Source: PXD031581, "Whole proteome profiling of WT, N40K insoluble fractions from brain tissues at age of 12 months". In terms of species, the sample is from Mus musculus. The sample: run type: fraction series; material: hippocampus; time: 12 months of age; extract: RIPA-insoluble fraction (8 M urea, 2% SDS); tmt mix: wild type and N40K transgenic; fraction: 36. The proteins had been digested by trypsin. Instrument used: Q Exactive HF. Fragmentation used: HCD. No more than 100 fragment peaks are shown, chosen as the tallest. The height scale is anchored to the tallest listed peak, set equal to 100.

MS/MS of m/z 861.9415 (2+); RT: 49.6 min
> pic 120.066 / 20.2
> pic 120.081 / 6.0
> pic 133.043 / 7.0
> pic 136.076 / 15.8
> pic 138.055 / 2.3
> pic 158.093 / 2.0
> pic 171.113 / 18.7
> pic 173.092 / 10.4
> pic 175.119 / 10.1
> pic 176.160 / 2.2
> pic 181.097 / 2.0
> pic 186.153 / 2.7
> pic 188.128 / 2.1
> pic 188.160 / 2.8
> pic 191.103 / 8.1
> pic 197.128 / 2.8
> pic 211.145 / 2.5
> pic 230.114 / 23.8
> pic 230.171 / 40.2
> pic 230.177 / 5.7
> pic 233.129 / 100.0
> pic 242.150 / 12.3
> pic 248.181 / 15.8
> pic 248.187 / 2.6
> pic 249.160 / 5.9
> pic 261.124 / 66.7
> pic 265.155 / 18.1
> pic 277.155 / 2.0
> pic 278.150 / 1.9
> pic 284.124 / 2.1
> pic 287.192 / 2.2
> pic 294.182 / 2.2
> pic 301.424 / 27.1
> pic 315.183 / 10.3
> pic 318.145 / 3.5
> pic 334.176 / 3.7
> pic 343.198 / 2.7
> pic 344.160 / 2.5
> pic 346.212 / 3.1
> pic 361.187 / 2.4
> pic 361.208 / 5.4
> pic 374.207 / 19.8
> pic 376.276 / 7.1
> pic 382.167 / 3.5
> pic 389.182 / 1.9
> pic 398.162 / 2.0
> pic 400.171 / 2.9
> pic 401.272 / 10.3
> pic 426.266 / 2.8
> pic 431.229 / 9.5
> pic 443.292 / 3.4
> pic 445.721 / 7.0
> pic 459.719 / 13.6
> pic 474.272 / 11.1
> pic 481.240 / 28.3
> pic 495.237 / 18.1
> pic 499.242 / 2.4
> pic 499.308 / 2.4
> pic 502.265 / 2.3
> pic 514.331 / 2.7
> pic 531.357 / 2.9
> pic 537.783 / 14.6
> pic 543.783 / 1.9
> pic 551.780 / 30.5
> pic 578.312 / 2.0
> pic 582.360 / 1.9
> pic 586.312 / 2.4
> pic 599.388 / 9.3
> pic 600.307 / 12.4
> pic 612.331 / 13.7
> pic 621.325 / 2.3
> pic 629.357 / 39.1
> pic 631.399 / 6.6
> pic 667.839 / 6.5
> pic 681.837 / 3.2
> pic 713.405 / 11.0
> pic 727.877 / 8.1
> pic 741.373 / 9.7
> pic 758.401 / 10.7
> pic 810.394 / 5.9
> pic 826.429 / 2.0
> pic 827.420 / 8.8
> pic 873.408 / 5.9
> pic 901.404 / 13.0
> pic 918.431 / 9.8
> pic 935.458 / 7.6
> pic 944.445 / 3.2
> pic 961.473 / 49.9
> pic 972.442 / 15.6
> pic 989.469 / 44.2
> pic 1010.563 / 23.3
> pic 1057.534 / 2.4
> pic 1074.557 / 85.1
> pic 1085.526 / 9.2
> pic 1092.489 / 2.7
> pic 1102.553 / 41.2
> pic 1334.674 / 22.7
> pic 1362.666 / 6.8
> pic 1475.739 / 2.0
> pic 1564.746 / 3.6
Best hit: (tmt)-GRADEC(cam)ALPYLGAT (confident)
Formula: C71[13C]4H120N19[15N]O24S
Monoisotopic mass: 1721.8610 Da
Error: +4.3 ppm
Explained intensity: 53%
Bond coverage: 12 of 13
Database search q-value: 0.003
From protein: Tubulointerstitial nephritis antigen-like (Tinagl1, Q99JR5)
Protein positions: 56-69
Precursor neutral mass: 1721.868 Da
Specificity: one end was not made by the enzyme
Residues whose order the peaks leave open: L11-G12
Assignments:
- y1, 120.066
- immonium C(cam), 133.043
- immonium Y, 136.076
- y2-H2O, 173.092
- y2, 191.103
- y3-H2O, 230.114
- whole tag, 230.171
- int LGA, 242.150
- b1, 287.192
- int YLG, 334.176
- y4-H2O, 343.198
- y4, 361.208
- int LPY, 374.207
- b2-NH3, 426.266
- int PYLG, 431.229
- b2, 443.292
- b7(2+), 495.237
- int PYLGA, 502.265
- b3, 514.331
- b8(2+), 551.780
- b9(2+), 600.307
- b4-NH3, 612.331
- y6, 621.325
- b4, 629.357
- b10(2+), 681.837
- b5-NH3, 741.373
- b5, 758.401
- b6-NH3, 901.404
- b6, 918.431
- a7, 961.473
- b7-NH3, 972.442
- b7, 989.469
- a8, 1074.557
- b8-NH3, 1085.526
- b8, 1102.553
- a10, 1334.674
- b10, 1362.666